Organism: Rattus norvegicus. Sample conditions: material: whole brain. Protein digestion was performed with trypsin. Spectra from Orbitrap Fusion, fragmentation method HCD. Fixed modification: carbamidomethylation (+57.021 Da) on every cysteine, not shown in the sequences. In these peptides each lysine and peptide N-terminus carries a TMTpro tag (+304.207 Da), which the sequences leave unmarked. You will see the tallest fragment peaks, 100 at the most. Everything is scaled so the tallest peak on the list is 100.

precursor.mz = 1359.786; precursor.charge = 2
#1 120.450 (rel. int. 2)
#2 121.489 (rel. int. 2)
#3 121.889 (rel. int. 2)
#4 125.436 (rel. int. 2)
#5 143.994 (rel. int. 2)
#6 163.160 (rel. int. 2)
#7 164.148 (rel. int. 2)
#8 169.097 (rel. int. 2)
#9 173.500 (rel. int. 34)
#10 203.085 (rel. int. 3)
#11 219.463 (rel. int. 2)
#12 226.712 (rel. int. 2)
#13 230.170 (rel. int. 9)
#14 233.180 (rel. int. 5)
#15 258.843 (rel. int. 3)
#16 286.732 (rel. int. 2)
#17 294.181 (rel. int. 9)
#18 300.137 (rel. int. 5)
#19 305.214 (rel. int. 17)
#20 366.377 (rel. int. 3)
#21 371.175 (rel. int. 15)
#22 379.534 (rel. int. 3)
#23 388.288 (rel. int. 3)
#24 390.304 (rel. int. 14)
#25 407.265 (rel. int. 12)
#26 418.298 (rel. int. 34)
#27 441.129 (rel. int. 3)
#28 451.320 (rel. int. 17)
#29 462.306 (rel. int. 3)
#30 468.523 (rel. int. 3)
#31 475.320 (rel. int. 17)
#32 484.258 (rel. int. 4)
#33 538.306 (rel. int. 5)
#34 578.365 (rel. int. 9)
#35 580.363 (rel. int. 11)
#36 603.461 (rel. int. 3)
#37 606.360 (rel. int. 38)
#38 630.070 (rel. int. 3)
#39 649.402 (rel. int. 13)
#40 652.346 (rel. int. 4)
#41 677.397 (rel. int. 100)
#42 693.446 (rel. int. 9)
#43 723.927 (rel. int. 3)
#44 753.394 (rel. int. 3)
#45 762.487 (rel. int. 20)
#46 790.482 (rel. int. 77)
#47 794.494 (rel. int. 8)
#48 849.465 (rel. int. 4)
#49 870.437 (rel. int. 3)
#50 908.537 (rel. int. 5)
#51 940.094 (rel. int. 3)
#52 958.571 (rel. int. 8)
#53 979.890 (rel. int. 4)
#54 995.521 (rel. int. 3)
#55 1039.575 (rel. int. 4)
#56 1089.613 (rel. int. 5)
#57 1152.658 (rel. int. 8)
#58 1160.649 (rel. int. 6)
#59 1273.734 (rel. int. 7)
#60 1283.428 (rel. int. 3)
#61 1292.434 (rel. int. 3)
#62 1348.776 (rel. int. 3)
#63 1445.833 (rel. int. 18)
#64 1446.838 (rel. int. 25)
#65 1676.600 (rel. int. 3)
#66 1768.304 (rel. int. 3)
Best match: IGMAIPAMAIPPVIMNTLEK
ID confidence: secure
Formula: C111[13C]14H214N24[15N]4O31S3; Monoisotopic mass: 2717.5543 Da; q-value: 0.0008; From protein: Sideroflexin-3 (Sfxn3, Q9JHY2); Measured neutral mass: 2717.557 Da
Interpreted peaks: 677.397 [b4]; 790.482 [b5]; 606.360 [b3]; 418.298 [b1]; 1446.838 [y10 iso1]; 762.487 [a5]; 1445.833 [y10]; 451.320 [y1]; 305.214 [cleaved tag]; 475.320 [b2]; 371.175 [int(PAMA)]; 390.304 [a1]; 649.402 [a4]; 407.265 [int(IPPV)]; 580.363 [y2]; 693.446 [y3]; 294.181 [int(PPV)]; 578.365 [a3]; 958.571 [b7]; 1152.658 [y7]; 794.494 [y4]; 1273.734 [b10]; 1160.649 [b9]; 300.137 [int(PAM)]; 1089.613 [b8]; 538.306 [int(PPVIM)]; 908.537 [y5]; 1039.575 [y6]; 484.258 [int(PAMAI)]; 652.346 [int(PPVIMN)]; 1348.776 [y9]; 203.085 [int(MA)]; 169.097 [int(PA)]